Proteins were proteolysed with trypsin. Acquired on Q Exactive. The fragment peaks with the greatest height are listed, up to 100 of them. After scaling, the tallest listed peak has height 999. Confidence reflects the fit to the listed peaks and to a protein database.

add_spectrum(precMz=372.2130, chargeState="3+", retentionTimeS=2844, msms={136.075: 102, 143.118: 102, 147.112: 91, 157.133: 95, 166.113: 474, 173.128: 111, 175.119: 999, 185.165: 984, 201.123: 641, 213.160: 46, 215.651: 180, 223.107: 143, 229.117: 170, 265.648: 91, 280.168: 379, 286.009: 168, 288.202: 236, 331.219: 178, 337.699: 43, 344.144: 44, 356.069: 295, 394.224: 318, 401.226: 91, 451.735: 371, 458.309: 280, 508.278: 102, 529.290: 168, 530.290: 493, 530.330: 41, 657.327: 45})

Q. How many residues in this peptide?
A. 9 amino acid residues.

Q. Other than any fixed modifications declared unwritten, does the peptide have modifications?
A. No, nothing to report.

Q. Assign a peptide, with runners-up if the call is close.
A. VIDIDLDRR - very high

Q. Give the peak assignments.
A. 175.119 = y1+; 331.219 = y2+; 166.113 = y2++; 280.168 = y4++; 394.224 = y6++; 451.735 = y7++; 508.278 = y8++; 213.160 = b2+; 657.327 = y5-NH3+; 185.165 = a2+; 201.123 = ID-CO internal; 229.117 = ID internal; 344.144 = DID internal